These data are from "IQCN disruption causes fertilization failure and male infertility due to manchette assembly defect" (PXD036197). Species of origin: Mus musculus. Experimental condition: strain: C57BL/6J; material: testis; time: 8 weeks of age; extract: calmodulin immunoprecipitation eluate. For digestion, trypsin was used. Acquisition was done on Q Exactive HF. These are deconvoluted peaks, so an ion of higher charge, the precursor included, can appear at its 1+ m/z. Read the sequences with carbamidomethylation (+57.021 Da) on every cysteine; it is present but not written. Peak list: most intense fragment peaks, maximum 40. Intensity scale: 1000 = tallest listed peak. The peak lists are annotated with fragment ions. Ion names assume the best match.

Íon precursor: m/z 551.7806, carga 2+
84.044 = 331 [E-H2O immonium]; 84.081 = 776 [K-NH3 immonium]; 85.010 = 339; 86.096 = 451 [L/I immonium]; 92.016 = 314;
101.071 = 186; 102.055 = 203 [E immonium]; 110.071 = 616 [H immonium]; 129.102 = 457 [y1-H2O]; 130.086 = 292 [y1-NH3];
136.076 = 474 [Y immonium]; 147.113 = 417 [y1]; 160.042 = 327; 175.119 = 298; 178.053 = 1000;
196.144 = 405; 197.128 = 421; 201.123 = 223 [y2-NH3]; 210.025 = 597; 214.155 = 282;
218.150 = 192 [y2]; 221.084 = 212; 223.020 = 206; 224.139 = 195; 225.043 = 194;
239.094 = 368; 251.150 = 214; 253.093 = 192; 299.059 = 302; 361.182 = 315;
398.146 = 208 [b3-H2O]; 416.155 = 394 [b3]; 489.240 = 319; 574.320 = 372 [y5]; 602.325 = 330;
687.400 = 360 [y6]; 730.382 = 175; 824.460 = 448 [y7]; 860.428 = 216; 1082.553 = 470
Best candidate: YDHLLENAK
Confidence: 0.99
Next best: none
Formula: C49H75N13O16; Theoretical neutral mass: 1101.5455 Da; Bond coverage: 5 of 8; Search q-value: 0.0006; From protein: Centrosomal protein of 55 kDa (Cep55, Q8BT07); Protein's organism: Mus musculus